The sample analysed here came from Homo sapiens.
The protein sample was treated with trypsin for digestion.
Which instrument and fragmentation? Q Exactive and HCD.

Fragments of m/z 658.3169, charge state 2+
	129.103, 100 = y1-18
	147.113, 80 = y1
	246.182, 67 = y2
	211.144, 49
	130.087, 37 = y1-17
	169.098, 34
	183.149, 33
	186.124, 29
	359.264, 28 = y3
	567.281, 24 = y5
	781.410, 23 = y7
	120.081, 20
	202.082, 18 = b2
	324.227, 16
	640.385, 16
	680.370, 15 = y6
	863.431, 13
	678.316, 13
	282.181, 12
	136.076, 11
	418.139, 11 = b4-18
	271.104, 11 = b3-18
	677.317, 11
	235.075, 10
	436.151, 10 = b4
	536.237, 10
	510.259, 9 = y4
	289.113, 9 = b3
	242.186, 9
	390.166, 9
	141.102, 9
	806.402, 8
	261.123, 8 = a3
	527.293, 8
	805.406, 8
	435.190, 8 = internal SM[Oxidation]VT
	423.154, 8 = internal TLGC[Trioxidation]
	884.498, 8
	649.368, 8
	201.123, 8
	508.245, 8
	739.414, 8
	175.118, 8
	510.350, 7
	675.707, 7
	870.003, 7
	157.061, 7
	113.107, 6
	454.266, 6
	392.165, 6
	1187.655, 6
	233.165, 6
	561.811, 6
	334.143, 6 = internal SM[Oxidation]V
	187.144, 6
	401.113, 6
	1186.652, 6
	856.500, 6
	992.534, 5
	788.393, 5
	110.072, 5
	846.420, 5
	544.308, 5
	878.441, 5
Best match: SNSM[Oxidation]VTLGC[Trioxidation]LVK
Confidence: 90%
Theoretical neutral mass: 1314.6159 Da
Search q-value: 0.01
Observed mass: 1314.619 Da
Stretches of unproven order: S1-N2